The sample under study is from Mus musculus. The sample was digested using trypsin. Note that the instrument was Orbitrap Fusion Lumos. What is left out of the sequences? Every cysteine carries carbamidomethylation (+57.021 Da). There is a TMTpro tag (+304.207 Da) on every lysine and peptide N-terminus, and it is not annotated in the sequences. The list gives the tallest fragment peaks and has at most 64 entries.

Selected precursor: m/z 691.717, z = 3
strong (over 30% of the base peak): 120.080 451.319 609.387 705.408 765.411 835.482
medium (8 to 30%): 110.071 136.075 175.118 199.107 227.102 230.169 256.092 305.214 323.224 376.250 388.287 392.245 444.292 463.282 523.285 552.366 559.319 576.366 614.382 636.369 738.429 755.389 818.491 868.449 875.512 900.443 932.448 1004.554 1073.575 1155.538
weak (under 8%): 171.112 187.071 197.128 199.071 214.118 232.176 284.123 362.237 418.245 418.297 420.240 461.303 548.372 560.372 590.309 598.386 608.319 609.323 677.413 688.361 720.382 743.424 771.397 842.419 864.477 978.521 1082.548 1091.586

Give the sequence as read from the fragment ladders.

Charge 3+ and m/z 691.717 put the neutral mass of the precursor at 2072.129 Da.

The y-ion series, read from the C-terminus, with a start of 19.018 (water plus a proton):
y1 451.319: +432.301 = K(+304.21)
y2 552.366: +101.047 = T
y3 609.387: +57.021 = G
y4 738.429: +129.042 = E
y5 835.482: +97.053 = P
Delta mass, final y ion to intact peptide (MH+): 1237.65 = a gap (residues unknown)

Take a proton (1.007) as the start and read the b series from the N-terminus:
b1 376.250: +375.243 = A with the terminal +304.21
b2 463.282: +87.032 = S
b3 576.366: +113.084 = L/I
b4 705.408: +129.042 = E
b5 818.491: +113.083 = L/I
b6 875.512: +57.021 = G
b7 1004.554: +129.042 = E
b8 1091.586: +87.032 = S

Joining the ladders at b 1091.586 and y 835.482: 147.08 = F

Spectrum assigned to ASLEIGESFPEGTK (calc. 2072.129 Da). These steps cannot tell L from I.

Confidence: 99%
Annotation:
- 451.32: y1+ +K
- 552.37: y2+ +T
- 609.39: y3+ +G
- 738.43: y4+ +E
- 835.48: y5+ +P
- 418.25: y5++
- 376.25: b1+ +A
- 463.28: b2+ +S
- 576.37: b3+ +L
- 705.41: b4+ +E
- 818.49: b5+ +I
- 875.51: b6+ +G
- 1004.55: b7+ +E
- 1091.59: b8+ +S
- 1073.58: b8-H2O+
- 548.37: a3+
- 677.41: a4+
- 171.11: internal-IG
- 187.07: internal-GE
- 199.11: internal-PE-CO
- 227.10: internal-PE
- 284.12: internal-PEG
- 120.08: F immonium
- 305.21: tag ion
Apparently also in the isolation window: DTSFSGLSVEEYK, 3+, precursor 690.70. Ions: b3+ 608.32, y2+ 614.38, y3+ 743.42, b4+ 755.39, b5+ 842.42